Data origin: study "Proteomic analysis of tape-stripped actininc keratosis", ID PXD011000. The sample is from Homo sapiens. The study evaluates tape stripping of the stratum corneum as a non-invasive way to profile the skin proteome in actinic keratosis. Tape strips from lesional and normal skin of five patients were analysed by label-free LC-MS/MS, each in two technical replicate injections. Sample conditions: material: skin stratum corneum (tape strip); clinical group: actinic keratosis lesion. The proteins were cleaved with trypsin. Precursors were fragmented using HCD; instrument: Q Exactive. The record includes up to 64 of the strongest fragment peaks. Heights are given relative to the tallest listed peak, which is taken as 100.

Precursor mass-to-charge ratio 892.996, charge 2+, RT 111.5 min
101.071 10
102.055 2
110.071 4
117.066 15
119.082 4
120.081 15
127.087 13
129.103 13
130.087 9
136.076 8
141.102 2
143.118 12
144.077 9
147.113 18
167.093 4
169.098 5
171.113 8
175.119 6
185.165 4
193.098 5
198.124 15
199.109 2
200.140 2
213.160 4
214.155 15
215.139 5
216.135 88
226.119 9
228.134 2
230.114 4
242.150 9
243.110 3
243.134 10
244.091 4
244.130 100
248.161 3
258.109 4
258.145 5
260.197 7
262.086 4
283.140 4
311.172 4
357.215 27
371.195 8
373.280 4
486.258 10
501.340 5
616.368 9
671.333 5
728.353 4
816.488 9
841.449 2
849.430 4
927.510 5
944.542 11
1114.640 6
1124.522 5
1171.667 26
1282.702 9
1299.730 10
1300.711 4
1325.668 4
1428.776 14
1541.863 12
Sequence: [+57.0215]-SVIEQGGIQTVDQLIK, medium
What each peak is: 101.071 [Q immonium]; 102.055 [E immonium]; 117.066 [a1]; 129.103 [y1-H2O]; 130.087 [y1-NH3]; 143.118 [int GI-CO]; 147.113 [y1]; 171.113 [int GI]; 185.165 [int VI-CO]; 213.160 [int VI]; 214.155 [int IQ-CO]; 215.139 [int IE-CO]; 216.135 [a2]; 226.119 [b2-H2O]; 228.134 [int GGI]; 230.114 [int QT]; 242.150 [int IQ]; 243.110 [int QGG]; 243.134 [int IE]; 244.091 [int DQ]; 244.130 [b2]; 258.109 [int EQ]; 260.197 [y2]; 357.215 [b3]; 371.195 [int IEQ]; 373.280 [y3]; 486.258 [b4]; 501.340 [y4]; 616.368 [y5]; 671.333 [b6]; 728.353 [b7]; 816.488 [y7]; 841.449 [b8]; 927.510 [y8-NH3]; 944.542 [y8]; 1114.640 [y10]; 1171.667 [y11]; 1282.702 [y12-NH3]; 1299.730 [y12]; 1428.776 [y13]; 1541.863 [y14]